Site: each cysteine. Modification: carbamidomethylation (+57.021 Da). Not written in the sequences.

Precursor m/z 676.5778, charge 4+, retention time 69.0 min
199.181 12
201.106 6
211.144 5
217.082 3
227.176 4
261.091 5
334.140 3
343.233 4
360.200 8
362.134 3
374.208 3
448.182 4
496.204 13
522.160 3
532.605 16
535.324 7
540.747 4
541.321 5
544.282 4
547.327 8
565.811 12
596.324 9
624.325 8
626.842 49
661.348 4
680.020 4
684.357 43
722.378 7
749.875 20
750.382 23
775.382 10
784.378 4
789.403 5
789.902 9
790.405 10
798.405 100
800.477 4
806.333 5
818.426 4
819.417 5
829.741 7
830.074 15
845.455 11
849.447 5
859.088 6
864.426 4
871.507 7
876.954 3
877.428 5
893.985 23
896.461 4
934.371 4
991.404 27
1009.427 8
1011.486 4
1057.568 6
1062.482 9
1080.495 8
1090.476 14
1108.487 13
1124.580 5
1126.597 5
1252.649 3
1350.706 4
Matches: {"ESYCQRQGVPMN[Deamidated]SLRFLFEGQR": "high"}
Mass error: +4.7 ppm; Explained intensity: 64%; Source protein: Small ubiquitin-related modifier 1 (SUMO1, P63165); Protein positions: 49-70; Species: Homo sapiens; Order taken from the database: E1-S2, C4-G8, S13-R15, F16-E19, G20-R22
Marked peaks:
199.181 12 unassigned
201.106 6 unassigned
211.144 5 unassigned
217.082 3 b2
227.176 4 unassigned
261.091 5 unassigned
334.140 3 int. FEG
343.233 4 unassigned
360.200 8 y3
362.134 3 b3-H2O
374.208 3 unassigned
448.182 4 unassigned
496.204 13 b8-H2O 2+
522.160 3 b4-H2O
532.605 16 y13 3+
535.324 7 unassigned
540.747 4 unassigned
541.321 5 unassigned
544.282 4 unassigned
547.327 8 unassigned
565.811 12 unassigned
596.324 9 unassigned
624.325 8 unassigned
626.842 49 y10 2+
661.348 4 unassigned
680.020 4 unassigned
684.357 43 y11 2+
722.378 7 unassigned
749.875 20 y12 2+
750.382 23 y12 2+ M+1
775.382 10 y19 3+
784.378 4 unassigned
789.403 5 y13-H2O 2+
789.902 9 y13-NH3 2+
790.405 10 y13-NH3 2+ M+1
798.405 100 y13 2+
800.477 4 unassigned
806.333 5 b6-H2O
818.426 4 unassigned
819.417 5 unassigned
829.741 7 y20 3+
830.074 15 y20 3+ M+1
845.455 11 unassigned
849.447 5 unassigned
859.088 6 unassigned
864.426 4 unassigned
871.507 7 unassigned
876.954 3 unassigned
877.428 5 unassigned
893.985 23 unassigned
896.461 4 y7
934.371 4 unassigned
991.404 27 b8-H2O
1009.427 8 b8
1011.486 4 unassigned
1057.568 6 unassigned
1062.482 9 unassigned
1080.495 8 a9
1090.476 14 b9-H2O
1108.487 13 b9
1124.580 5 unassigned
1126.597 5 unassigned
1252.649 3 unassigned
1350.706 4 unassigned

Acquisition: Sample origin: Homo sapiens. Sample conditions: strain: U2OS; treatment: untreated; time: 0 h; extract: His10-SUMO-2 conjugate purification (denaturing). Protein cleavage by trypsin. Fragment ions were generated by HCD.